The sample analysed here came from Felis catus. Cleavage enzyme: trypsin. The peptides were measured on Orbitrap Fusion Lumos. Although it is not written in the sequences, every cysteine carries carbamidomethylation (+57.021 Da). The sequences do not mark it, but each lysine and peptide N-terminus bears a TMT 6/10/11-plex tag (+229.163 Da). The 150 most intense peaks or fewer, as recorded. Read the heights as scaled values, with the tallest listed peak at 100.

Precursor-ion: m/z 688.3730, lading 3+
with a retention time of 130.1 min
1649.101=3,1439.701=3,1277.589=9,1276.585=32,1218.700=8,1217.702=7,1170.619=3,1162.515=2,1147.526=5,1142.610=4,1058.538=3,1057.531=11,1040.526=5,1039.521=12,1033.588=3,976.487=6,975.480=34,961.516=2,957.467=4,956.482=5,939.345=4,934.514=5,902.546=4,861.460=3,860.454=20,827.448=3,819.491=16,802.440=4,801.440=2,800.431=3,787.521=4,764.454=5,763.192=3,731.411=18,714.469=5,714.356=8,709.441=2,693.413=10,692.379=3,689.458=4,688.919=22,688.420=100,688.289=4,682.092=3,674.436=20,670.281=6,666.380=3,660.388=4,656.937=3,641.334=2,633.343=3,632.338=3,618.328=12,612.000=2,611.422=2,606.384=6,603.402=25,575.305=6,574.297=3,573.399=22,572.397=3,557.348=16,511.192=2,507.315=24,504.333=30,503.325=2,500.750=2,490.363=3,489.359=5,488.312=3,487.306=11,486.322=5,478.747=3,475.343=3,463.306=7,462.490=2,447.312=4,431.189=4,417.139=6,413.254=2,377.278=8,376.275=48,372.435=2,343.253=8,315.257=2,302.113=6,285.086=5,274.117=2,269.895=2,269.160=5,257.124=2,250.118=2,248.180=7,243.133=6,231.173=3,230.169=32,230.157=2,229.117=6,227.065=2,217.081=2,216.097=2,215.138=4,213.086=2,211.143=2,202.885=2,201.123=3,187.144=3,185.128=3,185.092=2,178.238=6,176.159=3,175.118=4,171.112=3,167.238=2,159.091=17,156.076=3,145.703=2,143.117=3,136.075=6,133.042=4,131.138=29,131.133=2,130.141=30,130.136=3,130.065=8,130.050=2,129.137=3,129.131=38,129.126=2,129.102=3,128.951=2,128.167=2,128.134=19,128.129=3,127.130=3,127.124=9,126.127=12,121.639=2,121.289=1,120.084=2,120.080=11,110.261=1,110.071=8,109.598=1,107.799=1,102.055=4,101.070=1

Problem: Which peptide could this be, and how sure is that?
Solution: TEGTLEDWDIAVQK
Confidence in the match: 99%

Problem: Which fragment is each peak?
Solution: y1 (376.28) | reporter (129.13) | b7 (975.48) | b9 (1276.59) | tag ion (230.17) | reporter (130.14) | y2 (504.33) | reporter (131.14) | y3 (603.40) | y4 (674.44) | b6 (860.45) | reporter (128.13) | b5 (731.41) | imm. W (159.09) | b4 (618.33) | reporter (126.13) | y2-NH3 (487.31) | reporter (127.12) | b9 M+1 (1277.59) | y1 M+1 (377.28) | b7 M+1 (976.49) | internal-DWD (417.14) | y2-H2O (486.32) | y5 (787.52) | imm. E (102.06) | b7-H2O (957.47) | y6 (902.55) | b6 M+1 (861.46) | tag ion M+1 (231.17) | reporter (128.13) | reporter (130.14) | y2-NH3 M+1 (488.31) | reporter (129.14) | reporter (127.13) | reporter (129.13) | reporter (131.13) | imm. Q (101.07)

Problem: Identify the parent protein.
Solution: RRM domain-containing protein (SART3, A0ABI8A6E9), residues 651 to 664.

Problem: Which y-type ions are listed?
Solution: y1, y2, y3, y4, y5 and y6.

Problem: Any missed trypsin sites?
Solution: Count: 0.